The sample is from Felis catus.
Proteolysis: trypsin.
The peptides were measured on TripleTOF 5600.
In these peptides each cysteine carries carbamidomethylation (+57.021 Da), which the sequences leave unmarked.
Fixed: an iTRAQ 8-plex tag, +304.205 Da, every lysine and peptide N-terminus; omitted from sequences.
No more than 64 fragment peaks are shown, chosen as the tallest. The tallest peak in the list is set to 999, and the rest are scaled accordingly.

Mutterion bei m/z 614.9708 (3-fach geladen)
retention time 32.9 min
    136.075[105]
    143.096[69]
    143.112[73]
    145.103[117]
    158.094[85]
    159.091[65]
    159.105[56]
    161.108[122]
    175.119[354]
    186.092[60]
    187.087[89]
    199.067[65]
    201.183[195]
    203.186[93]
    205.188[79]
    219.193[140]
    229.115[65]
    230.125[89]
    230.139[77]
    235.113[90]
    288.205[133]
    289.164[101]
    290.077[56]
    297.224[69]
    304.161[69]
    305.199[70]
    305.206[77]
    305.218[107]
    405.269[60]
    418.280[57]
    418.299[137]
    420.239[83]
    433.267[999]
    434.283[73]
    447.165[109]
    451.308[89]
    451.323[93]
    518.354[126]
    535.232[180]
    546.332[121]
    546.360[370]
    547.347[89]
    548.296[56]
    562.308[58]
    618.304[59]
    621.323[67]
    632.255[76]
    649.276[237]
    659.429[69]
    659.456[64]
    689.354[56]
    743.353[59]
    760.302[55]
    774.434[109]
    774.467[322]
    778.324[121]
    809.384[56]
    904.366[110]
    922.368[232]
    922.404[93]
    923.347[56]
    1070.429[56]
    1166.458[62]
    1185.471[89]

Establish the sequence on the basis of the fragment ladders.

With a charge of 3+, the precursor at m/z 614.9708 amounts to 1841.891 Da as a neutral molecule.

In the y series, reading runs from the C-terminus and begins at water plus a proton (19.018):
y1 175.119: +156.101 = R
y2 304.161: +129.042 = E
y4 535.232: +231.071 = tentatively A + C(+57.02), order unknown
y5 649.276: +114.044 = N
y6 778.324: +129.048 = E
y8 922.368: +144.044 = tentatively G + S, order unknown
Remaining mass between the last y ion and MH+: 920.53 = a stretch that the mass alone does not identify

For the b series, read from the N-terminus and start from a proton (1.007):
b1 433.267: +432.260 = Q with the terminal +304.21
b2 546.360: +113.093 = L/I
b3 659.429: +113.069 = L/I
b4 774.467: +115.038 = D

b 774.467 plus y 922.368 differs from the neutral mass plus two protons by 147.07 = F

That gives QLLDF<144.044>EN<231.071>ER; these steps do not settle the rest. I and L are not distinguished.

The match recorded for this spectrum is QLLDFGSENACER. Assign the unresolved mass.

144.044: GS, 144.053 by calculation
231.071: AC[Carbamidomethyl], 231.068 by calculation
The peptide's calculated mass is 1841.888 Da.

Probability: 0.99
Annotated peaks: {"175.119": "y1 +R", "304.161": "y2 +E", "535.232": "y4 +AC", "649.276": "y5 +N", "778.324": "y6 +E", "922.368": "y8 +GS", "433.267": "b1 +Q", "546.360": "b2 +L", "659.429": "b3 +L", "774.467": "b4 +D", "158.094": "y1-NH3", "447.165": "y3-NH3", "632.255": "y5-NH3", "760.302": "y6-H2O", "904.366": "y8-H2O", "1166.458": "y10-H2O", "405.269": "a1", "518.354": "a2"}